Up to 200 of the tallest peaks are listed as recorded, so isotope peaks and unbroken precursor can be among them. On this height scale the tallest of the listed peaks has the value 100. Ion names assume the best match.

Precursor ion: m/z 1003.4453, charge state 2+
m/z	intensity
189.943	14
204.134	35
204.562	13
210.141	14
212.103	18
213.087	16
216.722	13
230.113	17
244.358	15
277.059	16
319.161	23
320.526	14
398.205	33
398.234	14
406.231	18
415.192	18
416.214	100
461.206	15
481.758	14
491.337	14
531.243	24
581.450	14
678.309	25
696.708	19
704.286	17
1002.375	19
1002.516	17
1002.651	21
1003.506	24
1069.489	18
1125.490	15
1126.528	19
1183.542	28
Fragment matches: y2 at 204.134, y3 at 319.161, y4 at 416.214, y5 at 531.243, y6 at 678.309, y9 at 1069.489, y10 at 1126.528, y11 at 1183.542, b2 at 230.113, y4-H2O at 398.205, b2-H2O at 212.103, b2-NH3 at 213.087, b4-NH3 at 461.206, b6-H2O at 704.286
Peptide call: QTTFEDTGGPFFFDPDGK
Certainty: high, 99%
Mods: none
Theoretical neutral mass: 2004.8741 Da
Mass error: +1.0 ppm
Share of listed intensity explained: 56%
Bonds covered: 9 of 17
Protein: Metallo-beta-lactamase domain-containing protein (CT0187, Q8KFY3)
Position in protein: 145-162
Organism: Chlorobaculum tepidum
Observed mass: 2004.876 Da
Stretches of unproven order: Q1-T2, T3-T7, P10-F12, G17-K18

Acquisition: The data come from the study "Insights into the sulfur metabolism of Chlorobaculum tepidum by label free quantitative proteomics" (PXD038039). The sample comes from Chlorobaculum tepidum TLS. The sample: material: whole cell lysate; time: 40 hours post incubation. Proteolysis: trypsin. Fragmentation used: HCD.